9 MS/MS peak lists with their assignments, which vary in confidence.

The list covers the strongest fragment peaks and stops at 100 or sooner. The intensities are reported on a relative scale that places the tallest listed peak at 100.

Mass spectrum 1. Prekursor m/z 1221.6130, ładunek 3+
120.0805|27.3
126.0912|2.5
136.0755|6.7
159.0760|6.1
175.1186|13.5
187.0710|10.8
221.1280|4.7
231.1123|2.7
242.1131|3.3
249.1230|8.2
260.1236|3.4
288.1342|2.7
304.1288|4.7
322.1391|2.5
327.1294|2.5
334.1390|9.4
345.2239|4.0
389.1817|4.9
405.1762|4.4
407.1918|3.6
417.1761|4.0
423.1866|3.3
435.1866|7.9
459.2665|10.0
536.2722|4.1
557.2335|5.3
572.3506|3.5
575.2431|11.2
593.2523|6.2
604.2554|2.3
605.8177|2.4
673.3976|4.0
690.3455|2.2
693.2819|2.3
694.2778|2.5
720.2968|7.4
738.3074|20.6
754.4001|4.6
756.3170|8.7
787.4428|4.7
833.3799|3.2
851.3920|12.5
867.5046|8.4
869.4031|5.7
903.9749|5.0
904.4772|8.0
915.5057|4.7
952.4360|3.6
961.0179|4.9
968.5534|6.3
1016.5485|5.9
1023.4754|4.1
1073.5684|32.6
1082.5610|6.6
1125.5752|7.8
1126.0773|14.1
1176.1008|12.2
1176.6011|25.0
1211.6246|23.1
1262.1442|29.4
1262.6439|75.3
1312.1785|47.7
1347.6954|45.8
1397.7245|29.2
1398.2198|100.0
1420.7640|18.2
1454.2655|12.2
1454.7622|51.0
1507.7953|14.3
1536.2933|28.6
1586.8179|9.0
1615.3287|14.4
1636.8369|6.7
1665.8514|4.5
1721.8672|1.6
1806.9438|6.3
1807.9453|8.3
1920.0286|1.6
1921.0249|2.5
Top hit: no confident match

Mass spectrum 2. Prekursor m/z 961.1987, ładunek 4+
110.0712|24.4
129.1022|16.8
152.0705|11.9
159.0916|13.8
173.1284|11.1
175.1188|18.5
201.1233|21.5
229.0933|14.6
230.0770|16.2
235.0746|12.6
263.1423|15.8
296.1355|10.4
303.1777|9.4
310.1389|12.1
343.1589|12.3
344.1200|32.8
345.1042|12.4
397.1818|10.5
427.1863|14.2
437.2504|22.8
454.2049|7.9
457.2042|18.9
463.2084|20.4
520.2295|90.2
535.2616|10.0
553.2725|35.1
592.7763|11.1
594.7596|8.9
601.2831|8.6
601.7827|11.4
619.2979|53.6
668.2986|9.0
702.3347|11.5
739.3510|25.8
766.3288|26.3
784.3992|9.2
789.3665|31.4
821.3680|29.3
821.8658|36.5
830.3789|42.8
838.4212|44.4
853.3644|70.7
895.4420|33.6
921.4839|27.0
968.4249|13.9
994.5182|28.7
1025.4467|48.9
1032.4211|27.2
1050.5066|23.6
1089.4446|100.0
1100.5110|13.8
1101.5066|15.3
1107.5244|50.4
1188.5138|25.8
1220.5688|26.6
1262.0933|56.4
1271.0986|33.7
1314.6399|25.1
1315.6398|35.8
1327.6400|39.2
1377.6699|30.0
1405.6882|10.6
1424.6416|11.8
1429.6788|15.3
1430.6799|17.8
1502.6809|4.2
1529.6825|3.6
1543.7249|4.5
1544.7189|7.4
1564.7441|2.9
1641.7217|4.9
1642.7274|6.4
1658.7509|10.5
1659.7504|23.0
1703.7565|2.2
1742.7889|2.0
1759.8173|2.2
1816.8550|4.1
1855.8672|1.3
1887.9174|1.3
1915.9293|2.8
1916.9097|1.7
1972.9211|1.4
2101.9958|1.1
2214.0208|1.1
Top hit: GTHTGVWVGVSGSETSEALSRDPETLVGYSM[Dioxidation]VGC[Carbamidomethyl]QR
Match probability: 0.85
PTMs: dioxidation on M31 and carbamidomethylation on C34
Elemental formula: C160H253N47O59S2
Protein match: Fatty acid synthase (FASN, P49327)
Peaks accounted for:
* 175.1188 = y1
* 303.1777 = y2
* 463.2084 = y3
* 520.2295 = y4
* 619.2979 = y5
* 1032.4211 = y8
* 1089.4446 = y9
* 1188.5138 = y10
* 594.7596 = y10²⁺
* 1424.6416 = y26²⁺
* 1502.6809 = y28²⁺
* 296.1355 = b3
* 397.1818 = b4
* 454.2049 = b5
* 553.2725 = b6
* 739.3510 = b7
* 838.4212 = b8
* 895.4420 = b9
* 994.5182 = b10
* 1742.7889 = b18
* 1855.8672 = b19
* 1107.5244 = b22²⁺
* 1220.5688 = b24²⁺
* 1271.0986 = b25²⁺
* 1327.6400 = b26²⁺
* 1405.6882 = b28²⁺
* 535.2616 = b6-H2O
* 1262.0933 = b25-H2O²⁺
* 173.1284 = internal-LS-CO
* 201.1233 = internal-LS
* 110.0712 = immonium H
* 159.0916 = immonium W

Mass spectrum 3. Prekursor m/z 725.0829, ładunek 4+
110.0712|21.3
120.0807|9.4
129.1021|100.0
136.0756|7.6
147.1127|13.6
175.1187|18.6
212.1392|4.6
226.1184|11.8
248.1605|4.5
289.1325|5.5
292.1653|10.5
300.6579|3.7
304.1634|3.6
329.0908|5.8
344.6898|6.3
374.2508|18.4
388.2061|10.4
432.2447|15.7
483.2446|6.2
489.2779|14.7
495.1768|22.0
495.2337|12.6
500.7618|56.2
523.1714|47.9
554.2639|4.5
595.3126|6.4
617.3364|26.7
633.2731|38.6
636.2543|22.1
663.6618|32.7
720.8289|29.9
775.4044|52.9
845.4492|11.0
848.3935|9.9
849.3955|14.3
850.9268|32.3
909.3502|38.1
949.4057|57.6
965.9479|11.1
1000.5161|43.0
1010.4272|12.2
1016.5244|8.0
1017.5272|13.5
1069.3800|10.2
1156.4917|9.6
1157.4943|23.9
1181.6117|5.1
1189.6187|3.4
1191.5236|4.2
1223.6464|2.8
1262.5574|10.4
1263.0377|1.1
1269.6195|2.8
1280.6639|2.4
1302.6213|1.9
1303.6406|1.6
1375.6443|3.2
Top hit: C[Pyro-carbamidomethyl]GGAGHIASDC[Carbamidomethyl]KFQRPGDPQSAQDKAR
Match probability: 0.70
Peaks accounted for:
* 175.1187 = y1
* 374.2508 = y3
* 489.2779 = y4
* 617.3364 = y5
* 344.6898 = y6²⁺
* 775.4044 = y7
* 388.2061 = y7²⁺
* 1000.5161 = y9
* 500.7618 = y9²⁺
* 1269.6195 = y12
* 850.9268 = y15²⁺
* 663.6618 = y17³⁺
* 329.0908 = b4
* 523.1714 = b6
* 636.2543 = b7
* 909.3502 = b10
* 1069.3800 = b11
* 949.4057 = b18²⁺
* 633.2731 = b18³⁺
* 300.6579 = y5-NH3²⁺
* 495.1768 = a6
* 720.8289 = precursor-NH3⁴⁺
* 226.1184 = internal-PQ
* 289.1325 = internal-C[Carbamidomethyl]K
* 110.0712 = immonium H
* 120.0807 = immonium F

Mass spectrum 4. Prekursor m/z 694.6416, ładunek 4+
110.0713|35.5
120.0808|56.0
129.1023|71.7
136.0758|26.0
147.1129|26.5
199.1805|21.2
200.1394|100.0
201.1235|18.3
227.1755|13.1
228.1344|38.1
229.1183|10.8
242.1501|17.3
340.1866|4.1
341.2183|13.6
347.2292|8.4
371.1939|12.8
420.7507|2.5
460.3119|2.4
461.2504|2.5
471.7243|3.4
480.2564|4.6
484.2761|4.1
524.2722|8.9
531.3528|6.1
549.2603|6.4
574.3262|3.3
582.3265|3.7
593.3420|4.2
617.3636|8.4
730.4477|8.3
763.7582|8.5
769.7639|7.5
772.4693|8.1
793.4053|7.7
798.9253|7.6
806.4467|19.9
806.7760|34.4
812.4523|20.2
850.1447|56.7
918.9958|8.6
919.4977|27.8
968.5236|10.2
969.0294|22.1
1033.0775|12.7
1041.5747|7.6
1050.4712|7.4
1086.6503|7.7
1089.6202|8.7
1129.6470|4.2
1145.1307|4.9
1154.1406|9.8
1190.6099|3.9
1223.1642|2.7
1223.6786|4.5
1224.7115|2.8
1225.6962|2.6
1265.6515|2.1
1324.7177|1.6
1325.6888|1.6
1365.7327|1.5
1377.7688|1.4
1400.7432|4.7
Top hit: NLLQELKVIQENEHALQKDALSIK with an M+1 precursor
Match probability: 0.80
Competing matches: NLLQELKVIQEN[Deamidated]EHALQKDALSIK (0.05)
Protein match: Structural maintenance of chromosomes protein 4 (SMC4, Q9NTJ3)
Peaks accounted for (first sequence):
* 147.1129 = y1
* 347.2292 = y3
* 460.3119 = y4
* 531.3528 = y5
* 1086.6503 = y10
* 918.9958 = y16²⁺
* 968.5236 = y17²⁺
* 228.1344 = b2
* 341.2183 = b3
* 129.1023 = y1-H2O
* 1145.1307 = y20-NH3²⁺
* 200.1394 = a2
* 371.1939 = internal-LQE
* 484.2761 = internal-LLQE
* 110.0713 = immonium H
* 919.4977 = y16²⁺ M+1
* 969.0294 = y17²⁺ M+1

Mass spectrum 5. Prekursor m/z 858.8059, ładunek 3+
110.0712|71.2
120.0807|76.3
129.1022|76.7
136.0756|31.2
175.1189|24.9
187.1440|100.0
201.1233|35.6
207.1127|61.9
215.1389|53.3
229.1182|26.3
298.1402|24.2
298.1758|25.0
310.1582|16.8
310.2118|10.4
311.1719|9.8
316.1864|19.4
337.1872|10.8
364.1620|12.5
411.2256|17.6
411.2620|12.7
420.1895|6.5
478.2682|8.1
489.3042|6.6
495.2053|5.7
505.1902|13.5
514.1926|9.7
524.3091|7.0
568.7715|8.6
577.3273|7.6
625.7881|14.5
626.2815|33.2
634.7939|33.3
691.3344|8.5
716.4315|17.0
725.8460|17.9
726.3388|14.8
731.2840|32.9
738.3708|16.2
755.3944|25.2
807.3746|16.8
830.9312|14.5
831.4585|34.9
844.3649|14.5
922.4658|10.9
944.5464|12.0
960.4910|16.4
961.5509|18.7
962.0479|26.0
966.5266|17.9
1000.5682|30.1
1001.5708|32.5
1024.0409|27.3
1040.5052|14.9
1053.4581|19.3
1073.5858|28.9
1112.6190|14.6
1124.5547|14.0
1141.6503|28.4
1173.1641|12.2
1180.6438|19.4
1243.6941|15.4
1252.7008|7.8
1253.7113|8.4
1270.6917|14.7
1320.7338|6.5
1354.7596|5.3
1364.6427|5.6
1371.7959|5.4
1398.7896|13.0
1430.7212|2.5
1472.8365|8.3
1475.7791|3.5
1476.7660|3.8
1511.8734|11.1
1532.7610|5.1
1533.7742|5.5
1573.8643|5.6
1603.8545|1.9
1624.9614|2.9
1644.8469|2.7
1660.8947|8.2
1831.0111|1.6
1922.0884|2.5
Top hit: TLTIVDTGIGMTKADLIN[Deamidated]NLGTIAK
Match probability: 0.50
Competing matches: TLTLVDTGIGMTKADLIN[Deamidated]NLGTIAK (0.50)
Peaks accounted for (first sequence):
* 489.3042 = y5
* 716.4315 = y7
* 831.4585 = y8
* 944.5464 = y9
* 1243.6941 = y12
* 1371.7959 = y13
* 1472.8365 = y14
* 1603.8545 = y15
* 1660.8947 = y16
* 1831.0111 = y18
* 966.5266 = y19²⁺
* 1024.0409 = y20²⁺
* 1073.5858 = y21²⁺
* 1180.6438 = y23²⁺
* 215.1389 = b2
* 316.1864 = b3
* 129.1022 = y1-H2O
* 201.1233 = y2-NH3
* 1354.7596 = y13-NH3
* 298.1758 = b3-H2O
* 411.2620 = b4-H2O
* 187.1440 = a2

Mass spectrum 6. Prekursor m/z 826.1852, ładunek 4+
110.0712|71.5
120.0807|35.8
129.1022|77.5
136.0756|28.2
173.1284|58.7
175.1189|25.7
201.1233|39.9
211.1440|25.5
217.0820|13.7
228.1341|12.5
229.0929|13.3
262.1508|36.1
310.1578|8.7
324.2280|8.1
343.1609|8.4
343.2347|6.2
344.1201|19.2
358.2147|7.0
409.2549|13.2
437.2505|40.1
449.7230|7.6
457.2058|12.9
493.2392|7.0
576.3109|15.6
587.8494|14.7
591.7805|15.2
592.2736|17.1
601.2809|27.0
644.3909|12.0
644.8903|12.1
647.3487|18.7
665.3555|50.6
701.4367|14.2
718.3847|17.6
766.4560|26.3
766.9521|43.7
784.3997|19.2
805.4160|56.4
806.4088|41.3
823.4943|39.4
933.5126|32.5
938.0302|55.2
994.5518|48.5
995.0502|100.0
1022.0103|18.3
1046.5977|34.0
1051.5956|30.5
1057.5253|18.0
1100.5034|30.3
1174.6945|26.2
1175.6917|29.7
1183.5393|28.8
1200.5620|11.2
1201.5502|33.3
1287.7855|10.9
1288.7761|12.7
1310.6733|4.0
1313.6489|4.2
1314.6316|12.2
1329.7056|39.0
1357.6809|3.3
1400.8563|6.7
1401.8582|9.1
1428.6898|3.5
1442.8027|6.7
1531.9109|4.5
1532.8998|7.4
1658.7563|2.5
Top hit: SIVHPSYNSN[Deamidated]TLNNDIMLIKLKSAASLNSR
Match probability: 0.70
Competing matches: SIVHPSYN[Deamidated]SNTLNNDIMLIKLKSAASLNSR (0.15)
Protein match: Serine protease 1 (PRSS1, P00760)
Peaks accounted for (first sequence):
* 175.1189 = y1
* 262.1508 = y2
* 576.3109 = y5
* 647.3487 = y6
* 718.3847 = y7
* 805.4160 = y8
* 933.5126 = y9
* 1046.5977 = y10
* 1174.6945 = y11
* 587.8494 = y11²⁺
* 1287.7855 = y12
* 644.3909 = y12²⁺
* 1400.8563 = y13
* 1531.9109 = y14
* 766.4560 = y14²⁺
* 994.5518 = y18²⁺
* 201.1233 = b2
* 437.2505 = b4
* 784.3997 = b7
* 449.7230 = b8²⁺
* 493.2392 = b9²⁺
* 1100.5034 = b10
* 1201.5502 = b11
* 601.2809 = b11²⁺
* 1314.6316 = b12
* 1428.6898 = b13
* 1183.5393 = b11-H2O
* 592.2736 = b11-H2O²⁺
* 173.1284 = a2
* 409.2549 = a4
* 217.0820 = internal-N[Deamidated]T
* 228.1341 = internal-LN
* 229.0929 = internal-NN
* 343.1609 = internal-NDI
* 344.1201 = internal-NND
* 358.2147 = internal-IML
* 457.2058 = internal-LNND
* 110.0712 = immonium H
* 136.0756 = immonium Y
* 644.8903 = y12²⁺ M+1
* 766.9521 = y14²⁺ M+1
* 995.0502 = y18²⁺ M+1
* 1175.6917 = y11 M+1
* 1401.8582 = y13 M+1

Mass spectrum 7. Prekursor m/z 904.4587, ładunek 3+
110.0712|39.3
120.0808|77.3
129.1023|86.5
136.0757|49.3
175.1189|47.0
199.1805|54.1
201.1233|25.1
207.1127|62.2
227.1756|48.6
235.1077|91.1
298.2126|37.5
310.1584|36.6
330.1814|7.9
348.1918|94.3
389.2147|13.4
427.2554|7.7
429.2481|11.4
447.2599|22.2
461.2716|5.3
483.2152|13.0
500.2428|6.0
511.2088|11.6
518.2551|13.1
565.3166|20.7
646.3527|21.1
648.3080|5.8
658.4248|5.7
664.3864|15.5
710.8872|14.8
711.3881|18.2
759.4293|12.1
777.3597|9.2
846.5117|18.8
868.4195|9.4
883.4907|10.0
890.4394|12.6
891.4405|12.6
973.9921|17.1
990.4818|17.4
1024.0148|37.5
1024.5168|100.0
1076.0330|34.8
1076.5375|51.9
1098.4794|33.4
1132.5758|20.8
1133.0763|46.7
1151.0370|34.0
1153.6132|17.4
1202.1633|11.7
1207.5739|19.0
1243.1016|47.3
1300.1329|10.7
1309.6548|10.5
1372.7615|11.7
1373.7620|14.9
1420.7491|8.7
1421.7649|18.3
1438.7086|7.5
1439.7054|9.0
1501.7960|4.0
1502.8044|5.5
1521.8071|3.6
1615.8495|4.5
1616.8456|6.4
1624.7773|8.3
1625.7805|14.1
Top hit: ILALEADMTKWEQKYLEENVMR with an M+1 precursor
Match probability: 0.85
Competing matches: ILALEADMTKWEQ[Deamidated]KYLEENVMR (0.05)
PTMs: none
Elemental formula: C120H192N30O37S2
Protein match: Angiomotin (AMOT, Q4VCS5)
Peaks accounted for (first sequence):
* 175.1189 = y1
* 648.3080 = y5
* 777.3597 = y6
* 890.4394 = y7
* 1309.6548 = y10
* 1438.7086 = y11
* 1624.7773 = y12
* 227.1756 = b2
* 298.2126 = b3
* 518.2551 = y8-H2O²⁺
* 868.4195 = y13-NH3²⁺
* 199.1805 = a2
* 136.0757 = immonium Y
* 891.4405 = y7 M+1
* 1439.7054 = y11 M+1
* 1625.7805 = y12 M+1

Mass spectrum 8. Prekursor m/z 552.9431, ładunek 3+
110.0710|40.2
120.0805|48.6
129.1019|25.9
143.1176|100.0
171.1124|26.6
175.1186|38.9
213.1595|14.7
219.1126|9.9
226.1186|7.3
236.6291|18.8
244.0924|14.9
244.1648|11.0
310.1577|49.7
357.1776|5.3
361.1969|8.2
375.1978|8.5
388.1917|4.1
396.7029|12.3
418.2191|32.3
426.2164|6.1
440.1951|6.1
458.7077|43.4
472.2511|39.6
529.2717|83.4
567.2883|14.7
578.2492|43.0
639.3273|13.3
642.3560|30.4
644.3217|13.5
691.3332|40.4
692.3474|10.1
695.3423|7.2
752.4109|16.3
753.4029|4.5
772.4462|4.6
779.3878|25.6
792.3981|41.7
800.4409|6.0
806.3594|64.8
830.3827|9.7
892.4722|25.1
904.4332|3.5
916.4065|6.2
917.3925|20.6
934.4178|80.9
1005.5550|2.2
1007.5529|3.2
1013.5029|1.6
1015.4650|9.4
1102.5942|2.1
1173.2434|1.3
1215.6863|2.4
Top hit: FAAK[Biotin]GEGQLGPAER
Match probability: 0.90
PTMs: biotinylation on K4
Elemental formula: C72H113N21O22S
Protein match: Elongation factor 2 (EEF2, P13639)
Peaks accounted for:
* 175.1186 = y1
* 375.1978 = y3
* 472.2511 = y4
* 236.6291 = y4²⁺
* 529.2717 = y5
* 642.3560 = y6
* 1013.5029 = y10
* 219.1126 = b2
* 644.3217 = b4
* 830.3827 = b6
* 1015.4650 = b8
* 752.4109 = y7-H2O
* 226.1186 = internal-GPA
* 244.0924 = internal-GEG
* 120.0805 = immonium F

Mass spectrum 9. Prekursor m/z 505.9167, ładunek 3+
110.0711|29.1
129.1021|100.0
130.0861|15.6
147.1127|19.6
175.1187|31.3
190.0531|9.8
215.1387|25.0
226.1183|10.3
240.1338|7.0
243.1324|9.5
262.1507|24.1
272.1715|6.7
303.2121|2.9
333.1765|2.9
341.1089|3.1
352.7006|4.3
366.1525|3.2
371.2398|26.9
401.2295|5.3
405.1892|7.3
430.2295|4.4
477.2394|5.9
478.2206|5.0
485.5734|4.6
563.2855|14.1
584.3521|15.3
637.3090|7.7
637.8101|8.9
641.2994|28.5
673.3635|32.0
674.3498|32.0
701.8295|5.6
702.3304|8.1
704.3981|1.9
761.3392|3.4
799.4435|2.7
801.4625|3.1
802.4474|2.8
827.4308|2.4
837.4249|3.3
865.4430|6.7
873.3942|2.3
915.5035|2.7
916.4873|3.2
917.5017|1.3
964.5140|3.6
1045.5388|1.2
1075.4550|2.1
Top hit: LENNEN[Deamidated]KPVTNSR
Match probability: 0.55
Competing matches: LEN[Deamidated]NENKPVTNSR (0.20); LENN[Deamidated]ENKPVTNSR (0.15); LENNENKPVTN[Deamidated]SR (0.05)
Protein match: YTH domain-containing family protein 2 (YTHDF2, Q9Y5A9)
Peaks accounted for (first sequence):
* 175.1187 = y1
* 262.1507 = y2
* 477.2394 = y4
* 673.3635 = y6
* 801.4625 = y7
* 401.2295 = y7²⁺
* 916.4873 = y8
* 1045.5388 = y9
* 637.3090 = y11²⁺
* 701.8295 = y12²⁺
* 243.1324 = b2
* 215.1387 = a2
* 637.8101 = y11²⁺ M+1
* 702.3304 = y12²⁺ M+1

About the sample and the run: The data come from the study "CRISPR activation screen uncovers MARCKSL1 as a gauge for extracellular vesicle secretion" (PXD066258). The sample derives from Homo sapiens. The study asks how cells balance plasma membrane budding and late endosome fusion in extracellular vesicle release, following up a CRISPRa screen that identified MARCKSL1 as a regulator of CD63 surface display. These runs are gel bands from TurboID proximity biotinylation pull-downs used to find MARCKSL1 interaction partners in human cells. The digest was prepared with trypsin. Note that fragmentation was by HCD.